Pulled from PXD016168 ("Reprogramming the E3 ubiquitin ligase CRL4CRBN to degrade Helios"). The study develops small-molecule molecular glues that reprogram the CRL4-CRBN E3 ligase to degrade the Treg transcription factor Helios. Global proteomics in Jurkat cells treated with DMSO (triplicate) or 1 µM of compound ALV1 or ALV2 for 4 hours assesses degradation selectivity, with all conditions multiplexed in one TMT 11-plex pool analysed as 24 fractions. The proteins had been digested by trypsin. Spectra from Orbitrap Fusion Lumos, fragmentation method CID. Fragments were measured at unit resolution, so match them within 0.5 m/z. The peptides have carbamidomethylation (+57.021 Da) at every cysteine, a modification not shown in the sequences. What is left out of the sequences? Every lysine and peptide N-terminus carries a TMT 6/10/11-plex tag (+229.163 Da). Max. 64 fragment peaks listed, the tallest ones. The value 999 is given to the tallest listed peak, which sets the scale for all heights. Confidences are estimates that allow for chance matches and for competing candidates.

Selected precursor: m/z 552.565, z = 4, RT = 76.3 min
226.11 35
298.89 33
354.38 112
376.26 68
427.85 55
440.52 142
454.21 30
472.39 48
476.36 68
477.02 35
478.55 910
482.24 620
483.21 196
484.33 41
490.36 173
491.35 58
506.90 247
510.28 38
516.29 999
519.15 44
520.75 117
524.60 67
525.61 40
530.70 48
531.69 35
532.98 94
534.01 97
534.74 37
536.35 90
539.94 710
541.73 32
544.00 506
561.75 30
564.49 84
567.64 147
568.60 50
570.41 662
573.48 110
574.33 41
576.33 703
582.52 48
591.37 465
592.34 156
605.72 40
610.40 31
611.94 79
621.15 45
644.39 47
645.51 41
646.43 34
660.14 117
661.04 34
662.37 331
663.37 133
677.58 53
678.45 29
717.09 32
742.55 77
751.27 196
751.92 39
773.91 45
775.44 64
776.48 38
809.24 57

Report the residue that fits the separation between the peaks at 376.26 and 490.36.
Observed difference: 114.10. Matching residue: asparagine (N). Residue mass: 114.04.

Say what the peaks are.
516.29 b(11)^3 | 478.55 b(10)^3 | 539.94 b(12)^3 | 576.33 y(13)^3 | 570.41 y(8)^2 | 482.24 b(2) | 544.00 y(12)^3 | 591.37 y(3) | 662.37 y(4) | 483.21 b(2) M+1 | 751.27 y(11)^2 | 490.36 y(2) | 592.34 y(3) M+1 | 440.52 b(9)^3 | 663.37 y(4) M+1 | 660.14 b(9)^2 | 354.38 b(4)^2 | 573.48 b(13)^3 or y(3)-H2O | 376.26 y(1) | 775.44 y(5) | 491.35 y(2) M+1 | 677.58 y(10)^2 | 644.39 y(4)-H2O | 776.48 y(5) M+1 | 454.21 a(2)

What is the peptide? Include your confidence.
{"DHPQFLTLHNLATNK": "99%"}